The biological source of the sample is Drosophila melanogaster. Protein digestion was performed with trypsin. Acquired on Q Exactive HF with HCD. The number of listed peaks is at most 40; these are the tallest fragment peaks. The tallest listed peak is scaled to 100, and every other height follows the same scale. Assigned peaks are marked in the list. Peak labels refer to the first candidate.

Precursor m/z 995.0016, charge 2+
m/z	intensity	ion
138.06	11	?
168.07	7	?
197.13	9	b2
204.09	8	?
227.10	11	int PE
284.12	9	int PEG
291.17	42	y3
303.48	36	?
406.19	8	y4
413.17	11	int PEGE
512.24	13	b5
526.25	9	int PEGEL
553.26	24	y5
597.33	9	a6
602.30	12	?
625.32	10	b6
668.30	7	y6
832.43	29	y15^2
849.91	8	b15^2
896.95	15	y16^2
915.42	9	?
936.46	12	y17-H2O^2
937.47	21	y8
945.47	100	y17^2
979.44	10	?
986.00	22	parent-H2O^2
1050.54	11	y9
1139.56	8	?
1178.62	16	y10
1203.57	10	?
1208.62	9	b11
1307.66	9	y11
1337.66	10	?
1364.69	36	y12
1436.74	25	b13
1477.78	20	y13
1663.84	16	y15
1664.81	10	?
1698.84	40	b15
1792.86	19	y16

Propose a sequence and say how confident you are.
  VPEGELGEQLRLDFDSGK 99%

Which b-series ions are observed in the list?
b2, b5, b6, b11, b13 and b15.

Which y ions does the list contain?
y3, y4, y5, y6, y8, y9, y10, y11, y12, y13, y15, y16 and y17.

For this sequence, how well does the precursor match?
Calculated m/z 994.9998 implies an error of +1.8 ppm.

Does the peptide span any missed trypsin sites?
The peptide has 1, after R11.